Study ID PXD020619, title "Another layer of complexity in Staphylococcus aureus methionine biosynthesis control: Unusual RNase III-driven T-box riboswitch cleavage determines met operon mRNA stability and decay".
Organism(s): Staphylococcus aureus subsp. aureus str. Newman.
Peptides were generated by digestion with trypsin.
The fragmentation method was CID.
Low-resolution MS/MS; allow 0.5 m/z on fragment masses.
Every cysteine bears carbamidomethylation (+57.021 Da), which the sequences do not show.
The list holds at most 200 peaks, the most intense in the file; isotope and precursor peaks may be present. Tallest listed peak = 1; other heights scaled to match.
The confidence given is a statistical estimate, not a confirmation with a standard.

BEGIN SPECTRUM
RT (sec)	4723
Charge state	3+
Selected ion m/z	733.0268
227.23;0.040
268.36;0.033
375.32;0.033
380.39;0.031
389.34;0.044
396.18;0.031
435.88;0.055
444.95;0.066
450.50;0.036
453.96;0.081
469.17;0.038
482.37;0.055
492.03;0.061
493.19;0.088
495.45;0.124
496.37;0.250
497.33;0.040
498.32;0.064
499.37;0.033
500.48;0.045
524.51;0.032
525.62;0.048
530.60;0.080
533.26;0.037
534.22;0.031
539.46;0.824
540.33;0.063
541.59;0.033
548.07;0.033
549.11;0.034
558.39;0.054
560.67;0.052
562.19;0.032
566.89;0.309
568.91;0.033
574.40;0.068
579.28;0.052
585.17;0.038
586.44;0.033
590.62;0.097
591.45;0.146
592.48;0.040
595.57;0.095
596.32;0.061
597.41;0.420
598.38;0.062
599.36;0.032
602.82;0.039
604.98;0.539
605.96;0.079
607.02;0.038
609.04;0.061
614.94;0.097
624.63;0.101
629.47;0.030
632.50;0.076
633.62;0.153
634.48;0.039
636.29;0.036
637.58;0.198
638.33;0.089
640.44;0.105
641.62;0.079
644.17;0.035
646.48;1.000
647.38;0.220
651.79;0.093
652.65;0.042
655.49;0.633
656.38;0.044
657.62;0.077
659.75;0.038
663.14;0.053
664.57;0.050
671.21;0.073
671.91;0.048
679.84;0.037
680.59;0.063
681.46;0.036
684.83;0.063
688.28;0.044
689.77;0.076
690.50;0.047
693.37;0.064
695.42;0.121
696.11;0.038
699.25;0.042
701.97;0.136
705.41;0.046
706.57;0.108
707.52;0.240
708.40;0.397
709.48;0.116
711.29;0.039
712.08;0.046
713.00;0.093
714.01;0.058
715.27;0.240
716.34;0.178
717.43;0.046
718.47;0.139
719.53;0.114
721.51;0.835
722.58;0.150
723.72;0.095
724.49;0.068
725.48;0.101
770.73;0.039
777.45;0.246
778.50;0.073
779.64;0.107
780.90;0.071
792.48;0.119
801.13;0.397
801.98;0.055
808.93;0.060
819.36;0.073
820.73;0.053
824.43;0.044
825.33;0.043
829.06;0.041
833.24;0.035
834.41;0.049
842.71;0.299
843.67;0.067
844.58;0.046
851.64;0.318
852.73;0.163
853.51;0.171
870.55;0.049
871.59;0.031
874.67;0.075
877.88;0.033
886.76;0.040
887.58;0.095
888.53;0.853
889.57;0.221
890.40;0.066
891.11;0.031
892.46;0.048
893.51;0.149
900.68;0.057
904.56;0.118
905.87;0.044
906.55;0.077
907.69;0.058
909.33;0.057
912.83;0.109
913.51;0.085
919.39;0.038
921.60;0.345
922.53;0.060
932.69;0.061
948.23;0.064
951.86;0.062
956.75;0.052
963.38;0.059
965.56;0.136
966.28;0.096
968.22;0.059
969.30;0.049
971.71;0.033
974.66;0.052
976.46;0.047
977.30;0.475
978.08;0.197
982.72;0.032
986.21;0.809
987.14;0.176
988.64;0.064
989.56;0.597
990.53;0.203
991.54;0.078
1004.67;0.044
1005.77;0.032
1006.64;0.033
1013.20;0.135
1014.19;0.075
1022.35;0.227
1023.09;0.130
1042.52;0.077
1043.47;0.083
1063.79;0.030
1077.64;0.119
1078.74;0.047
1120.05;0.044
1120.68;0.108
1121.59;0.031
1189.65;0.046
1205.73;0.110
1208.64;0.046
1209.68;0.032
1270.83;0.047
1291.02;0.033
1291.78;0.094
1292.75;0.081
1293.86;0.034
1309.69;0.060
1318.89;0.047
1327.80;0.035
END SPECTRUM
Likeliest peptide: LLEHFHEGNMTYQTPMIK[Label:13C(6)15N(2)] [50%]; alternatively LLEHFHEGNMTYQTPMLK[Label:13C(6)15N(2)] [50%]
Peak annotations for the leading candidate: 646.48 (y(11)++), 888.53 (y(7)), 539.46 (b(9)++), 986.21 (y(16)++), 655.49 (b(11)++), 989.56 (y(8)), 604.98 (b(10)++), 597.41 (y(5)), 801.13 (b(13)++), 708.40 (y(6)-NH3), 921.60 (y(15)++), 851.64 (b(14)++), 496.37 (y(4)), 777.45 (b(6)), 1022.35 (b(17)++), 889.57 (y(7) 13C), 990.53 (y(8) 13C), 965.56 (b(16)++), 1013.20 (b(17)-H2O++), 495.45 (y(8)++), 1077.64 (b(9)), 709.48 (y(6)-NH3 13C), 1120.68 (y(9)), 779.64 (y(13)++), 640.44 (b(5)), 725.48 (y(6)), 614.94 (y(15)+++), 493.19 (b(4)), 453.96 (b(7)++), 906.55 (b(7)), 778.50 (b(6) 13C), 598.38 (y(5) 13C), 1309.69 (b(11)), 1078.74 (b(9) 13C), 1208.64 (b(10)), 497.33 (y(4) 13C), 227.23 (b(2)), 1209.68 (b(10) 13C), 1121.59 (y(9) 13C)